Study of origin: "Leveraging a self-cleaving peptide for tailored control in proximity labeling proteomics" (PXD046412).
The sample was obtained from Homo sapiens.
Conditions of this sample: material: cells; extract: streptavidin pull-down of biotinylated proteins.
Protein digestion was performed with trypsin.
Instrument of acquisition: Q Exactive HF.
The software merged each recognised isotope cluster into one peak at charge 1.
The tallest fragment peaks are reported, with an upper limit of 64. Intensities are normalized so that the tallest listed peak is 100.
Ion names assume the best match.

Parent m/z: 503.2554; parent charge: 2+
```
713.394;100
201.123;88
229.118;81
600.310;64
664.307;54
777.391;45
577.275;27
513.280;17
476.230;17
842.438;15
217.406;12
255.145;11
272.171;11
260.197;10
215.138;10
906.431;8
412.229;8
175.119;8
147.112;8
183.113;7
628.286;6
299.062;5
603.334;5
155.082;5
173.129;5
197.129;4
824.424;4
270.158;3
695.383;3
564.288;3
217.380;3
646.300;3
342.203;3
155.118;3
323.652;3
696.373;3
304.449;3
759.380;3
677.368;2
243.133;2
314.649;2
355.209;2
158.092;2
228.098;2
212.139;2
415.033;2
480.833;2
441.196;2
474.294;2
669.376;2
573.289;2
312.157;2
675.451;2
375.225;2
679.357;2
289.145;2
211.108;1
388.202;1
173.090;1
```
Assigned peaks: [(175.119, "y1"), (272.171, "y2"), (476.230, "y4"), (577.275, "y5"), (289.145, "y5(2+)"), (664.307, "y6"), (777.391, "y7"), (906.431, "y8"), (229.118, "b2"), (342.203, "b3"), (158.092, "y1-NH3"), (255.145, "y2-NH3"), (355.209, "y3-CH4SO"), (412.229, "y4-CH4SO"), (513.280, "y5-CH4SO"), (600.310, "y6-CH4SO"), (646.300, "y6-H2O"), (323.652, "y6-H2O(2+)"), (713.394, "y7-CH4SO"), (759.380, "y7-H2O"), (842.438, "y8-CH4SO"), (211.108, "b2-H2O"), (201.123, "a2"), (215.138, "internal-EL-CO"), (243.133, "internal-EL")]
Ranking:
1. VELSTGM[+15.9949]PR	0.99
Calculated mass: 1004.4961 Da | Precursor error: +0.2 ppm | Intensity explained: 83% | Cleavages seen: 7 of 8 | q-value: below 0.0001 | Order not shown by the fragments: G6-M7